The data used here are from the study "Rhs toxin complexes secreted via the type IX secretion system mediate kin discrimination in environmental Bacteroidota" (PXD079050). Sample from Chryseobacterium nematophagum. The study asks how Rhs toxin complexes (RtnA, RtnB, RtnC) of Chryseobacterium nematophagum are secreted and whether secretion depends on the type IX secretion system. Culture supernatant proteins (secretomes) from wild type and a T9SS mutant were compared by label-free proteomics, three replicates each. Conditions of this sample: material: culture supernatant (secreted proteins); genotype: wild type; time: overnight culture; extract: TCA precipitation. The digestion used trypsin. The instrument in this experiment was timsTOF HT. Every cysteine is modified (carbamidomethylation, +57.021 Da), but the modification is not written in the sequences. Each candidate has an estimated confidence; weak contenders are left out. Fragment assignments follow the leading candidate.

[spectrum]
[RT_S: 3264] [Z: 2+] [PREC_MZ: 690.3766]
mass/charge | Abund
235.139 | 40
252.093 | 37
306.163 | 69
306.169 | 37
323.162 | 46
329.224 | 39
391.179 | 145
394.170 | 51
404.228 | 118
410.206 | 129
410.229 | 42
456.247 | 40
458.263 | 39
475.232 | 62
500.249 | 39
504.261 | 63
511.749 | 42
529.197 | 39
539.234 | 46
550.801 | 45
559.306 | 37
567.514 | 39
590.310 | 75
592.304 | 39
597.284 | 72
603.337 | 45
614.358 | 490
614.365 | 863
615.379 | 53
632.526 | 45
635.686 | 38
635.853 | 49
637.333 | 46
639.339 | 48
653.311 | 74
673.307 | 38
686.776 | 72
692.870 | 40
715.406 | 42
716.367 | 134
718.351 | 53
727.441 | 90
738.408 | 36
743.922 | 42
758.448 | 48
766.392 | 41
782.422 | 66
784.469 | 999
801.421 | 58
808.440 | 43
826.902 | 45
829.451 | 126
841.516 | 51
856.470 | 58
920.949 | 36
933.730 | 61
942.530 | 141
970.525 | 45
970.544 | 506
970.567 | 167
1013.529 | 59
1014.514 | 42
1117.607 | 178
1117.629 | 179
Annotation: {"a2": 235.139, "int. FWG": 391.179, "y3": 404.228, "b3": 410.206, "int. FWGI": 504.261, "y9-NH3++": 550.801, "y9++": 559.306, "y5": 614.365, "b5": 653.311, "y6": 727.441, "b6": 766.392, "y7": 784.469, "y8": 970.544, "y9": 1117.607}
Candidate: YVFWGIPITQR
Assignment confidence: almost certain
Modified residues: none; Elemental formula: C68H98N16O15; Calculated monoisotopic mass: 1378.7398 Da; Mass error: -0.8 ppm; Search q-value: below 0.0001; Source protein: T9SS C-terminal target domain-containing protein (D1632_13735, A0A3M7L7E2); Position in protein: 376-386; Order taken from the database: Y1-V2, P7-I8, T9-R11